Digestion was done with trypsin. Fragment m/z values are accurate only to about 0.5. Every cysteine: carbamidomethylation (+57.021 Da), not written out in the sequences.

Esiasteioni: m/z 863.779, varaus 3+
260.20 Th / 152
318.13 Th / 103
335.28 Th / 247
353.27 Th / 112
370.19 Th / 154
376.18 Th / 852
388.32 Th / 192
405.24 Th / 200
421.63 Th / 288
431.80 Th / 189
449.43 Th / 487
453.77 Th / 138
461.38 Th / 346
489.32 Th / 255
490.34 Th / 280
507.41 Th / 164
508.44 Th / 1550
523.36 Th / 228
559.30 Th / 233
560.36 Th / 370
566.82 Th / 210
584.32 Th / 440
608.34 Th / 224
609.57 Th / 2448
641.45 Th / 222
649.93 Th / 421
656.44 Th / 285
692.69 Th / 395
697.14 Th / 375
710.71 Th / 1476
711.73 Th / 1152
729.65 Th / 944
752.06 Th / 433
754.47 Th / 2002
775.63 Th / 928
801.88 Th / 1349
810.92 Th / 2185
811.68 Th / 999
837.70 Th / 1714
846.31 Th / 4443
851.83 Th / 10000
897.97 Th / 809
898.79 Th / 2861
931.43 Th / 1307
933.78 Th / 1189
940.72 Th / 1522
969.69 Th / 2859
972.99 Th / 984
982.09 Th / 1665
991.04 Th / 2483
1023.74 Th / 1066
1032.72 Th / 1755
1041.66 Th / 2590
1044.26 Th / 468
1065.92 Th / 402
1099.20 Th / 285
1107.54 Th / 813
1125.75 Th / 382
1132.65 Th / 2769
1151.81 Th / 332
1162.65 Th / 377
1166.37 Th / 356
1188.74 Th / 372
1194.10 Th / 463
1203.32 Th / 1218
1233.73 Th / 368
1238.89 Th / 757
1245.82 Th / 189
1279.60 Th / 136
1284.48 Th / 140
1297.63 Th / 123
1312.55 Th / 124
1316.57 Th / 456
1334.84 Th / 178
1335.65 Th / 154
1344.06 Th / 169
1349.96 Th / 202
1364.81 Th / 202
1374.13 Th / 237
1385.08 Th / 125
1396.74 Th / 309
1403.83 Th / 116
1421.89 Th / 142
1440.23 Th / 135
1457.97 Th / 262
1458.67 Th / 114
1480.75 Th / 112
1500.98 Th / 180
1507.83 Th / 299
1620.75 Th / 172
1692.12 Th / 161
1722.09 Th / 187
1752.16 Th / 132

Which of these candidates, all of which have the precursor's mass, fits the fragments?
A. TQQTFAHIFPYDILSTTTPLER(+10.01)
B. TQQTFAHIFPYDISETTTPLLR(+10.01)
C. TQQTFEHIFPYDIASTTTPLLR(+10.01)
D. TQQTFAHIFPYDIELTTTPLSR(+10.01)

It's C: TQQTFEHIFPYDIASTTTPLLR(+10.01). Ion types: b and y; matched: 3 for A, 10 for B, 23 for C and 7 for D.

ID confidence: 0.99
Matched peaks: 508.44 -> y4, 609.57 -> y5, 710.71 -> y6, 811.68 -> y7, 898.79 -> y8, 969.69 -> y9, 1457.97 -> y13, 729.65 -> y13++, 1132.65 -> b9, 697.14 -> b11++, 1507.83 -> b12, 754.47 -> b12++, 810.92 -> b13++, 846.31 -> b14++, 940.72 -> b16++, 991.04 -> b17++, 1041.66 -> b18++, 1203.32 -> b21++, 837.70 -> b14-H2O++, 982.09 -> b17-H2O++, 1032.72 -> b18-H2O++